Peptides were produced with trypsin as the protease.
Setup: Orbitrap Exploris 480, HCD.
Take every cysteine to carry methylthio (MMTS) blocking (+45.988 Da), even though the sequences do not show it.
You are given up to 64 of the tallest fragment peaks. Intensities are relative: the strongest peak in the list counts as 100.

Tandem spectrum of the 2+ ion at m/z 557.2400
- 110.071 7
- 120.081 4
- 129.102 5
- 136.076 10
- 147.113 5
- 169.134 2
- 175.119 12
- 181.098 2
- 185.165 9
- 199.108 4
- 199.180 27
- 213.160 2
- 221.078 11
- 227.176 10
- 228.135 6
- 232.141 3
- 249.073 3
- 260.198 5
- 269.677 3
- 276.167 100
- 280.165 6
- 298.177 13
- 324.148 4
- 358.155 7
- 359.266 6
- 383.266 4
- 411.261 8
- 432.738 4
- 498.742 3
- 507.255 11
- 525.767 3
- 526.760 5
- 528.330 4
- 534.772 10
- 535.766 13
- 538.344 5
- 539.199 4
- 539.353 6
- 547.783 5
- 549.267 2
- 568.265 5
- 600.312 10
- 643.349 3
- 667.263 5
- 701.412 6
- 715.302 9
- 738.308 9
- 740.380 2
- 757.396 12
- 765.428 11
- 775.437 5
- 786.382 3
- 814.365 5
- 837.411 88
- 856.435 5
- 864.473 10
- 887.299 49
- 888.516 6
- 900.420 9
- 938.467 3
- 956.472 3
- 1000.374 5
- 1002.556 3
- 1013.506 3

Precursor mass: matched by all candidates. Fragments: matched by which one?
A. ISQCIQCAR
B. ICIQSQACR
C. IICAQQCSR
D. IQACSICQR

Chosen: C (IICAQQCSR). b and y ions matched in the spectrum: 2 for A, 3 for B, 7 for C and 2 for D.

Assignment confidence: firm
Marked peaks:
y1	175.119
a2	199.180
b2	227.176
b3-H2O	358.155
y4	539.199
y5	667.263
y6	738.308
y7	887.299
y8	1000.374